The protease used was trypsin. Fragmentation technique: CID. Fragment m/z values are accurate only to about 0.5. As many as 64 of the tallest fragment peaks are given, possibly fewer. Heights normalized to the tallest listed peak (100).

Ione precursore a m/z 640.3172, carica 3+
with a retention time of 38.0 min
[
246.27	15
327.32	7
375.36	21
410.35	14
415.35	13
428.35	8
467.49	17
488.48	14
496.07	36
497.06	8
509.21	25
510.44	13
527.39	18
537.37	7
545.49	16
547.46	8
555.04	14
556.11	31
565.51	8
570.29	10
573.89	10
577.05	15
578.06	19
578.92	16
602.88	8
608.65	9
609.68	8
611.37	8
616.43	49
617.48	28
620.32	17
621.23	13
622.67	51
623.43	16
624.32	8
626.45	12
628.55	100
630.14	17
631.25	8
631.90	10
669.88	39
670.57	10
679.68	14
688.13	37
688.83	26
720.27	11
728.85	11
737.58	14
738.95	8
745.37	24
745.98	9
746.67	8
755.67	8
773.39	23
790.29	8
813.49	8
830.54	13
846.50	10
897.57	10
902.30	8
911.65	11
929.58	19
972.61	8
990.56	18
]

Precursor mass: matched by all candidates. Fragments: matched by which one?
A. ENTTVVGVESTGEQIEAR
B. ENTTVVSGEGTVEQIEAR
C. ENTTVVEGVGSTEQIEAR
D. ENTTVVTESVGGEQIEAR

Best fit: C

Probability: 99%
Fragment annotation:
246.27 → y_2
327.32 → b_3-H2O
375.36 → y_3
428.35 → b_4-H2O
467.49 → y_8^2
488.48 → y_4
496.07 → y_9^2
527.39 → b_5-H2O
537.37 → b_11^2
545.49 → y_10^2 or b_5
573.89 → y_11^2
616.43 → y_5
626.45 → b_6-H2O
688.13 → y_13^2
737.58 → y_14^2
745.37 → y_6
773.39 → b_7
813.49 → b_8-NH3
830.54 → b_8
846.50 → y_7
929.58 → b_9
990.56 → y_9